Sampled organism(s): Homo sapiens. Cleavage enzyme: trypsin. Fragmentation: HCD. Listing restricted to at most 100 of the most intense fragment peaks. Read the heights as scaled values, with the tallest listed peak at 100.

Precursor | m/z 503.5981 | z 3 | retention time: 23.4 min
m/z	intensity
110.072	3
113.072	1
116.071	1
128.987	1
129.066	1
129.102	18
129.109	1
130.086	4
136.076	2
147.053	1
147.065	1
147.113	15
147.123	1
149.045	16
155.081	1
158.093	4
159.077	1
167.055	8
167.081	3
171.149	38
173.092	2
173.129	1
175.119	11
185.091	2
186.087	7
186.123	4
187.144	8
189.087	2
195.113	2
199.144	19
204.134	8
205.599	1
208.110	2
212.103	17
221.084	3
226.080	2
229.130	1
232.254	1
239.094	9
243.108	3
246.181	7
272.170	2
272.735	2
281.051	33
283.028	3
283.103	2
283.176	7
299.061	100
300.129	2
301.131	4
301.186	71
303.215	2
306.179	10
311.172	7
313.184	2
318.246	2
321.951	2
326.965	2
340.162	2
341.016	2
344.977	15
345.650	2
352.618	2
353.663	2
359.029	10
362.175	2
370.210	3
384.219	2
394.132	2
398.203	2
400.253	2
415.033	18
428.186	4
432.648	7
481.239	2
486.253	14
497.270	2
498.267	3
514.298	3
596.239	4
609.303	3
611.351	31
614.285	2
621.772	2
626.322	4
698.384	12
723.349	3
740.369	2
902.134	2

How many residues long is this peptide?
15 amino acid residues.

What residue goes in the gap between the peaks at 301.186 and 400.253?
The residue mass of valine (V) is 99.068, which matches the gap of 99.067.

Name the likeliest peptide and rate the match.
VVNANQNASPNVPGK
Confidence: 0.99
Alternatives: none in contention

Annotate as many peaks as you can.
ion	m/z
y1+	147.113
y2+	204.134
y3+	301.186
y4+	400.253
y5+	514.298
y6+	611.351
y6++	306.179
y7+	698.384
b2+	199.144
b3+	313.184
b4+	384.219
b5+	498.267
b6+	626.322
b7+	740.369
y1-H2O+	129.102
y1-NH3+	130.086
y2-H2O+	186.123
y3-H2O+	283.176
y5-NH3+	497.270
b5-NH3+	481.239
b6-NH3+	609.303
b7-NH3+	723.349
a2+	171.149
internal NAN	300.129
internal PNV	311.172
internal SPNV	398.203
internal NANQ	428.186

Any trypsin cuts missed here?
It has none.